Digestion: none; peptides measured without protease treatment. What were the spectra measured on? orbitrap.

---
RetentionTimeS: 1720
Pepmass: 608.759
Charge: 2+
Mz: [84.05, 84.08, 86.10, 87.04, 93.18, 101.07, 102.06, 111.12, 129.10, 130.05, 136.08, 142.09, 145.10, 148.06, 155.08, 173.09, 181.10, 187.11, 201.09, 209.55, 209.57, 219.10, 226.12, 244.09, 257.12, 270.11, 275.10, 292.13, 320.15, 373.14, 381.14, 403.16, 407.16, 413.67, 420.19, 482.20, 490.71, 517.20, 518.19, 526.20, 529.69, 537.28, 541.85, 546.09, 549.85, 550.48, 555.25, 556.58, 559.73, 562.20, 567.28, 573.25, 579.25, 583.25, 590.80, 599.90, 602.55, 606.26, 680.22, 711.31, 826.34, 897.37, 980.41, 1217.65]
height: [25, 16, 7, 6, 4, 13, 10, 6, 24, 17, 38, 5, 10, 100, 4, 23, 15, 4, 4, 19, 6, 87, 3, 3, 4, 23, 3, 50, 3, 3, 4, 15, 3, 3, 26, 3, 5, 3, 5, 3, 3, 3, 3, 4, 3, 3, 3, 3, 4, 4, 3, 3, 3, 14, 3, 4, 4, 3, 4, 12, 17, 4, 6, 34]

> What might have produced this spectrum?
YQQYQDATAE
Estimated probability: 0.99

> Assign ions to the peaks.
148.06  y1
219.10  y2
292.13  b2
136.08  imm Y
420.19  b3
84.05  imm E-H2O
173.09  int. AT
130.05  y1-H2O
826.34  b6
403.16  b3-NH3
583.25  b4
101.07  imm Q
711.31  b5
145.10  int. AT-CO
102.06  imm E
980.41  b8-H2O
155.08  int. AT-H2O
201.09  y2-H2O
257.12  int. QQ
897.37  b7
407.16  int. YQD
244.09  int. QD
320.15  y3
555.25  a4
275.10  b2-NH3